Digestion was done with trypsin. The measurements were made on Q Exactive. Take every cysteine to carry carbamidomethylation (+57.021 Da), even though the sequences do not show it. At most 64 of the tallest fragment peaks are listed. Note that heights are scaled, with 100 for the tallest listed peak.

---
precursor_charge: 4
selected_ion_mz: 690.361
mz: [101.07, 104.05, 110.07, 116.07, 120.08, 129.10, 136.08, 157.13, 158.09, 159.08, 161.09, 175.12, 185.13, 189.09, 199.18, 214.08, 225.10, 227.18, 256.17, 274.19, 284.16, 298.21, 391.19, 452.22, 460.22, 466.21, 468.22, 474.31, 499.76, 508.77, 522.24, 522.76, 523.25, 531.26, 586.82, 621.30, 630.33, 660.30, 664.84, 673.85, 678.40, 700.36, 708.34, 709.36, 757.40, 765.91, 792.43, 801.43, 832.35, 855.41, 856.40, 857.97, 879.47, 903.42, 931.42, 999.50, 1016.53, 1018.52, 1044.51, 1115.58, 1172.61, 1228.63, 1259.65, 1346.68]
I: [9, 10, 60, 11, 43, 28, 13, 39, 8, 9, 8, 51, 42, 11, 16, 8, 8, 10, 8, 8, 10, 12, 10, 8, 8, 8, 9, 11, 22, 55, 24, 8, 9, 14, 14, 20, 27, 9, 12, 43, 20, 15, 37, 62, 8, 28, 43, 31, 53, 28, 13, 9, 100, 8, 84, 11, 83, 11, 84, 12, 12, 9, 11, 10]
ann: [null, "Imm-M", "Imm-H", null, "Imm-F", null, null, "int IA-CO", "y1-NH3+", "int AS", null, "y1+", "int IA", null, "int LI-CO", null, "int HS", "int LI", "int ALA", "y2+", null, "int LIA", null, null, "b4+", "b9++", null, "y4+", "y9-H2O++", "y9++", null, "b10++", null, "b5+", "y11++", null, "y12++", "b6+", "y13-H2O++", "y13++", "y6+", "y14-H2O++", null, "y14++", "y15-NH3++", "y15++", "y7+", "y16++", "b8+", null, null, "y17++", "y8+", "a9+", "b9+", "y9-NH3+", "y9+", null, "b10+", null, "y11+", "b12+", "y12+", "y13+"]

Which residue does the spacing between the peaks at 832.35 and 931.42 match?
The spacing comes out at 99.07. That corresponds to valine (V), residue mass 99.07.

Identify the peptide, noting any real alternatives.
{"KEAMAEGDVLIALASSGVHSNGFSLVR": "very high"}